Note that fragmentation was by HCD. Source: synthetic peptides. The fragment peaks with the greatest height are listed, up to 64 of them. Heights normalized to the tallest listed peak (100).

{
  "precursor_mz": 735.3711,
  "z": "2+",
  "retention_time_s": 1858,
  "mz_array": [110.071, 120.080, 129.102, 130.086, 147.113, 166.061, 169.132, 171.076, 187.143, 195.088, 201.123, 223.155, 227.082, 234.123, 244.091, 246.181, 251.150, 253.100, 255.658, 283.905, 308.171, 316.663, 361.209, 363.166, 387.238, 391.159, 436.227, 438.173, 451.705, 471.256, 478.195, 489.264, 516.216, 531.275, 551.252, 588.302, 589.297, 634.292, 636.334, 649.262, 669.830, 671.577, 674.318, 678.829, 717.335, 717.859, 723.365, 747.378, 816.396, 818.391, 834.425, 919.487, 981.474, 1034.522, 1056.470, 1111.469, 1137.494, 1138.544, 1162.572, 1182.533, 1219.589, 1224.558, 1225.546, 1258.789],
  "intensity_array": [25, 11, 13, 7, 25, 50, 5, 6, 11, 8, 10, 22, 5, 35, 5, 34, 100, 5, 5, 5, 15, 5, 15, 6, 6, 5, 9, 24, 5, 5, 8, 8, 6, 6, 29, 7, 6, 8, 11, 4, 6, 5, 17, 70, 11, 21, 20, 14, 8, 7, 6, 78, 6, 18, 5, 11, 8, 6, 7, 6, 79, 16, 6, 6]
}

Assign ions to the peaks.
147.113 y1
246.181 y2
361.209 y3
489.264 y4
636.334 y5
723.365 y6
919.487 y8
1034.522 y9
1162.572 y10
1219.589 y11
678.829 y12^2
251.150 b2
308.171 b3
436.227 b4
551.252 b5
747.378 b7
981.474 b9
1224.558 b11
129.102 y1-18
130.086 y1-17
471.256 y4-18
669.830 y12-18^2
816.396 b8-18
223.155 a2
195.088 int(HG)
244.091 int(QD)
363.166 int(SFQ)
391.159 int(FQD)
438.173 int(HGQD)
478.195 int(SFQD)
674.318 int(PVSFQD)
110.071 imm H
120.080 imm F

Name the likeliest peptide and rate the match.
1. IHGQDPVSFQDVK (0.99)

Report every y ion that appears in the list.
y1, y2, y3, y4, y5, y6, y8, y9, y10, y11 and y12.